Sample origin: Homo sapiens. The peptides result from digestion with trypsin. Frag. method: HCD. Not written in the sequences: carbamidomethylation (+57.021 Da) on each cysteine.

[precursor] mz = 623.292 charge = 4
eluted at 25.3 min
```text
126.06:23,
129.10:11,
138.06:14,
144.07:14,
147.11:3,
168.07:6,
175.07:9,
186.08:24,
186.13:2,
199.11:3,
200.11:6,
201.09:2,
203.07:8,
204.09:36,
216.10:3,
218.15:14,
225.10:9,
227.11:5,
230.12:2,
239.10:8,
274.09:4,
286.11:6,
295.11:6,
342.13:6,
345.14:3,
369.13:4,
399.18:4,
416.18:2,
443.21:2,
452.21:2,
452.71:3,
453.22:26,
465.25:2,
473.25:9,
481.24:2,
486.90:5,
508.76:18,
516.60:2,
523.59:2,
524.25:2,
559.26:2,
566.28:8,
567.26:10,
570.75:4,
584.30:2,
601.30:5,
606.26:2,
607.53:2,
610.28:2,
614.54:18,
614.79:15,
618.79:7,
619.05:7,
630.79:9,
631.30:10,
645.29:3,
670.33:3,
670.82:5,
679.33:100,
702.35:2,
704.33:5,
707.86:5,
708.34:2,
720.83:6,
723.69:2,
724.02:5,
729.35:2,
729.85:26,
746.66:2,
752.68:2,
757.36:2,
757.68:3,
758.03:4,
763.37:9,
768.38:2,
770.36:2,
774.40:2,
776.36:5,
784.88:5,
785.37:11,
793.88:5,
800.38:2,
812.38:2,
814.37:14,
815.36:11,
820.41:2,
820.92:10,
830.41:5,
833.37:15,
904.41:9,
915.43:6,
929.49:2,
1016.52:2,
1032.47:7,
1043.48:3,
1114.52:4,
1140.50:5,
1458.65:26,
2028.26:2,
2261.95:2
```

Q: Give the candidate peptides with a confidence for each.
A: DSTGKSGAEAQTPEDSPNRSGAEAK
Confidence: 99%

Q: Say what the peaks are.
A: y1-H2O (129.10) | y1 (147.11) | a2 (175.07) | internal-GK (186.13) | internal-TP (199.11) | internal-AQ (200.11) | internal-AE (201.09) | b2 (203.07) | internal-SGA (216.10) | y2 (218.15) | internal-PE (227.11) | internal-QT (230.12) | b3-H2O (286.11) | internal-PED (342.13) | internal-SGAE (345.14) | b10++ (452.71) | y13+++ (453.22) | y9++ (465.25) | y14+++ (486.90) | y10++ (508.76) | y11++ (566.28) | b12++ (567.26) | p-H2O++++ (618.79) | p-NH3++++ (619.05) | y12++ (630.79) | y12++ isotope (631.30) | y13-H2O++ (670.33) | y13-NH3++ (670.82) | y13++ (679.33) | b8 (704.33) | y14++ (729.85) | y23+++ (763.37) | y15-H2O++ (784.88) | y15-NH3++ (785.37) | y15++ (793.88) | b9-H2O (815.36) | b9 (833.37) | b10 (904.41) | y9 (929.49) | y10 (1016.52) | b11 (1032.47) | y11-NH3 (1114.52)